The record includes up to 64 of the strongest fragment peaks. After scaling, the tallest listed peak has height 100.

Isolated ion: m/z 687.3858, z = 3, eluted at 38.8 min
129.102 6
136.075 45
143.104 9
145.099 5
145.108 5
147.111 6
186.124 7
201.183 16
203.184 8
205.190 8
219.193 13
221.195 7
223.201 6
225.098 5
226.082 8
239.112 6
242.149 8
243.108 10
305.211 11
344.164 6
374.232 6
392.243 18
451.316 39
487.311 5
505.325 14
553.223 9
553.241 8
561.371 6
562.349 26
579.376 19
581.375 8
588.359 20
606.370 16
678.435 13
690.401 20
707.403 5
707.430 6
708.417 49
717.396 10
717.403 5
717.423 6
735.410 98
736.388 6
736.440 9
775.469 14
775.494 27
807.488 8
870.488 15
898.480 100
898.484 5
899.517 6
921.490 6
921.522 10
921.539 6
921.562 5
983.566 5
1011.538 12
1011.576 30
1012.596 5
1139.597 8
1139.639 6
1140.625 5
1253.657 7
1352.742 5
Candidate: [iTRAQ8plex]-SLTEYLQNVEQK[iTRAQ8plex] [0.99]
Monoisotopic mass: 2059.1411 Da; Precursor mass error: -2.7 ppm; Matched intensity: 54%; Bond coverage: 11 of 11; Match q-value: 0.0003; Protein match: Kinesin-like protein (KIF5B, A0ABI7ZCH8); Protein positions: 645-656; Protein's organism: Felis catus
Interpreted peaks: imm. Y (136.075); int(LQ) (242.149); int(QN) (243.108); intact tag (305.211); b1+ (392.243); y1+ (451.316); b2-H2O+ (487.311); b2+ (505.325); y2-NH3+ (562.349); y2+ (579.376); b3-H2O+ (588.359); b3+ (606.370); y3-H2O+ (690.401); y3+ (708.417); b4-H2O+ (717.403); b4+ (735.410); y4+ (807.488); a5+ (870.488); b5+ (898.484); y5+ (921.539); a6+ (983.566); b6+ (1011.576); b7+ (1139.639); b8+ (1253.657); b9+ (1352.742)

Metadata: Sampled organism(s): Felis catus. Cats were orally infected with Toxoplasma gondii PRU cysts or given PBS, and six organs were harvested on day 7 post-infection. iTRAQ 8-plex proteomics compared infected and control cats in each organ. Recorded for this sample: time: 7 days post-infection. The digesting enzyme was trypsin. Analysis was carried out on TripleTOF 5600.